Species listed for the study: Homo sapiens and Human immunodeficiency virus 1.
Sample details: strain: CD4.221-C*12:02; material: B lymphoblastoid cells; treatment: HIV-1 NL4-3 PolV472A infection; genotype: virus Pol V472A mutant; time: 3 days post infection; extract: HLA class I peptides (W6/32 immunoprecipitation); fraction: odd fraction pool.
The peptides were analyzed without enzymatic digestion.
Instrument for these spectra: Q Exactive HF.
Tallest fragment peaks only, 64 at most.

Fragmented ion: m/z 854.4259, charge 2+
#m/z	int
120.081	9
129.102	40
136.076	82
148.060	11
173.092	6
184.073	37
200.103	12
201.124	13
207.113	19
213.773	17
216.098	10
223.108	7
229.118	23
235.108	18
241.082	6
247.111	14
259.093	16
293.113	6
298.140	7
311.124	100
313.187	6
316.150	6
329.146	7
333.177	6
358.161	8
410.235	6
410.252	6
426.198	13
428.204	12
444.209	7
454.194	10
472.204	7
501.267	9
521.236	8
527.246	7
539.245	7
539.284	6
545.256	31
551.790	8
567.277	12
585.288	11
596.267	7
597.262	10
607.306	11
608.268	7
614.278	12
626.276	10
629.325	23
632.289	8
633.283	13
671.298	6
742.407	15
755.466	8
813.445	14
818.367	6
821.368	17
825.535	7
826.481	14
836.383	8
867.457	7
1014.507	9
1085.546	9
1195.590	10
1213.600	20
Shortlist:
1. EEVNIKTAEAQLAYE | confident
Elemental formula: C74H118N18O28
Error: +0.6 ppm
Matched intensity: 39%
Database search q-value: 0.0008
Protein: Flotillin-2 (FLOT2, Q14254)
Protein positions: 228-242
Protein's organism: Homo sapiens
Measured neutral mass: 1706.837 Da
Residues the ladder does not order: K6-E9, L12-A13
Fragment assignments: y2 at 311.124; imm. Y at 136.076; b11 at 1213.600; b2 at 259.093; b5-18 at 567.277; b11^2 at 607.306; y1 at 148.060; b5 at 585.288; b11-18 at 1195.590; b4-18 at 454.194; b10 at 1085.546; b9 at 1014.507; b3 at 358.161; b8-18 at 867.457; b4 at 472.204; int(EAQ) at 329.146; a4 at 444.209; int(AQL) at 313.187; y2-18 at 293.113; b2-18 at 241.082